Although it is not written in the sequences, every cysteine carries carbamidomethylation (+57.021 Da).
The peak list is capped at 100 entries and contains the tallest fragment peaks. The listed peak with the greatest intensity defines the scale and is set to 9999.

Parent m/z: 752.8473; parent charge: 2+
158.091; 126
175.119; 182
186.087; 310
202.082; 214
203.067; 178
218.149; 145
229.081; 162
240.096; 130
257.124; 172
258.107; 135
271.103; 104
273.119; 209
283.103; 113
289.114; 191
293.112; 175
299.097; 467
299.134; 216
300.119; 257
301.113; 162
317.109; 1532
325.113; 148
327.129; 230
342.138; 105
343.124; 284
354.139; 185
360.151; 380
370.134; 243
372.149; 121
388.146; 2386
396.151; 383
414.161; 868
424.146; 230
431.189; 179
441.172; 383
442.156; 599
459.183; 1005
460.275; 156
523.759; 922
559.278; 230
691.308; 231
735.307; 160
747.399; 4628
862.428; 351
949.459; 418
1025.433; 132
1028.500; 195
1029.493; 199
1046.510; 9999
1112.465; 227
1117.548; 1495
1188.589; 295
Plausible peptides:
1. DSNAAPSDPSTSTVR - 0.99
Modified residues: none
Calculated mass: 1503.6801 Da
Error: -0.1 ppm
Explained intensity: 85%
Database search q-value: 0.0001
Protein: Bacterial Ig-like domain-containing protein (LOC107814239, A0A1S4C1S8)
Neutral mass: 1503.680 Da
Identified fragments: 1046.51 -> y10 | 747.40 -> y7 | 388.15 -> b4 | 317.11 -> b3 | 1117.55 -> y11 | 459.18 -> b5 | 523.76 -> y10(2+) | 442.16 -> b5-NH3 | 299.10 -> b3-H2O | 949.46 -> y9 | 441.17 -> b5-H2O | 360.15 -> a4 | 862.43 -> y8 | 186.09 -> NA internal | 1188.59 -> y12 | 300.12 -> PSD internal | 370.13 -> b4-H2O | 559.28 -> y11(2+) | 202.08 -> SN internal | 273.12 -> SNA internal | 1029.49 -> y10-NH3 | 1028.50 -> y10-H2O | 289.11 -> a3 | 175.12 -> y1 | 431.19 -> a5 | 203.07 -> b2 | 257.12 -> NAA internal | 158.09 -> y1-NH3

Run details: The sample comes from Nicotiana benthamiana. Sample details: material: leaf; treatment: biotin labelling; extract: streptavidin enrichment of biotinylated proteins. Proteins were proteolysed with trypsin. Fragmentation: HCD; instrument: Q Exactive.